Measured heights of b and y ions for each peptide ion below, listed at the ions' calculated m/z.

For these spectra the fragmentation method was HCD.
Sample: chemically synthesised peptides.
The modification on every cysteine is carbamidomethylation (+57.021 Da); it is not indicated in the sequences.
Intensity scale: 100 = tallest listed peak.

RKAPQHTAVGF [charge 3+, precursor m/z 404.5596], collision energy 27
166.086	83	y1
223.108	55	y2
322.176	2	y3
356.240	2	b3
359.709	12	b6^2
410.233	29	b7^2
445.751	100	b8^2
495.286	50	b9^2
523.796	55	b10^2
581.352	5	b5
718.411	3	b6

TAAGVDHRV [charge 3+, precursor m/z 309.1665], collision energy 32
173.092	9	b2
206.127	6	y3^2
263.640	4	y4^2
274.187	9	y2
313.174	6	y5^2
411.246	100	y3
526.273	36	y4
625.342	4	y5
682.363	9	y6

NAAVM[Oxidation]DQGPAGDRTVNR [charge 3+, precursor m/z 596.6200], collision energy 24
186.087	34	b2
257.124	32	b3
356.193	11	b4
409.217	3	y7^2
493.262	5	y9^2
503.228	2	b5
521.773	17	y10^2
585.802	21	y11^2
618.255	2	b6
643.316	32	y12^2
645.379	1	y5
716.833	100	y13^2
746.314	1	b7
766.368	94	y14^2
801.886	91	y15^2
837.405	3	y16^2

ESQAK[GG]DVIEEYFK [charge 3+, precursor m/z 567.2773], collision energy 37
147.113	37	y1
217.082	4	b2
294.181	69	y2
345.140	5	b3
358.169	22	y5^2
416.178	6	b4
457.245	66	y3
586.287	49	y4
658.315	4	b5
715.330	100	y5
773.342	10	b6
828.414	79	y6
872.411	16	b7
927.482	14	y7
1042.509	19	y8

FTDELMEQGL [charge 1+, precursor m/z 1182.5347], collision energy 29
189.123	12	y2
249.123	9	b2
317.182	28	y3
364.150	22	b3
446.225	14	y4
493.193	98	b4
577.265	29	y5
606.277	100	b5
737.317	64	b6
866.360	49	b7
994.419	33	b8
1051.440	22	b9

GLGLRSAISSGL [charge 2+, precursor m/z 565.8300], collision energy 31
132.102	53	y1
171.113	17	b2
189.123	100	y2
228.134	5	b3
276.155	35	y3
328.198	2	b7^2
341.218	3	b4
363.187	23	y4
384.740	4	b8^2
471.772	3	b10^2
476.271	4	y5
497.319	7	b5
500.283	2	b11^2
584.352	2	b6
655.389	28	b7
768.473	95	b8
790.442	9	y8
855.505	59	b9
903.526	3	y9
942.537	49	b10
960.547	23	y10
999.558	43	b11